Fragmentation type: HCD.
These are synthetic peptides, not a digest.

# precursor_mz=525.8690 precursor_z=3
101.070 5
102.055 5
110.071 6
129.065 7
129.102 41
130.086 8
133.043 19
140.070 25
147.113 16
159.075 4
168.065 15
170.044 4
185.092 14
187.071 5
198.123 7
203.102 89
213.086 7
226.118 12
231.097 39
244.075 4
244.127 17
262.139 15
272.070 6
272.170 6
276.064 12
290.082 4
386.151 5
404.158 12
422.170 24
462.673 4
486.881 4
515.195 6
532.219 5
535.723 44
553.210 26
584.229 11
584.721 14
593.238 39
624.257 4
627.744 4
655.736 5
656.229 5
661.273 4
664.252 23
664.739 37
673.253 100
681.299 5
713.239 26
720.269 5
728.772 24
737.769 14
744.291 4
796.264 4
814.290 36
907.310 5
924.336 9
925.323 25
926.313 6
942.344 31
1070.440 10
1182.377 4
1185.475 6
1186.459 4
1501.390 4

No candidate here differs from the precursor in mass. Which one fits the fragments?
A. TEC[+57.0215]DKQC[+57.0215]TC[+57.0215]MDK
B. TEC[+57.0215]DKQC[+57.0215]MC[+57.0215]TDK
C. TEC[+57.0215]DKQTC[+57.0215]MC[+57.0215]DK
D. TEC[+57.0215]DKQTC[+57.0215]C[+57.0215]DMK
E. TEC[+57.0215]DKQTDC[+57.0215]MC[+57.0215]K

C
Matched fragment ions of the b and y series: 12 for A, 11 for B, 14 for C, 12 for D and 11 for E.

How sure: 0.99
Identified fragments: 147.113 y1 | 262.139 y2 | 422.170 y3 | 553.210 y4 | 713.239 y5 | 814.290 y6 | 942.344 y7 | 1070.440 y8 | 535.723 y8(2+) | 1185.475 y9 | 593.238 y9(2+) | 673.253 y10(2+) | 737.769 y11(2+) | 231.097 b2 | 129.102 y1-H2O | 130.086 y1-NH3 | 244.127 y2-H2O | 404.158 y3-H2O | 924.336 y7-H2O | 925.323 y7-NH3 | 462.673 y7-H2O(2+) | 584.229 y9-H2O(2+) | 584.721 y9-NH3(2+) | 664.252 y10-H2O(2+) | 664.739 y10-NH3(2+) | 728.772 y11-H2O(2+) | 213.086 b2-H2O | 744.291 b6-H2O | 203.102 a2 | 272.070 int(EC[+57.0215]-H2O) | 276.064 int(C[+57.0215]D) | 290.082 int(EC[+57.0215]) | 532.219 int(C[+57.0215]DKQ) | 101.070 imm. Q | 102.055 imm. E | 133.043 imm. C(cam)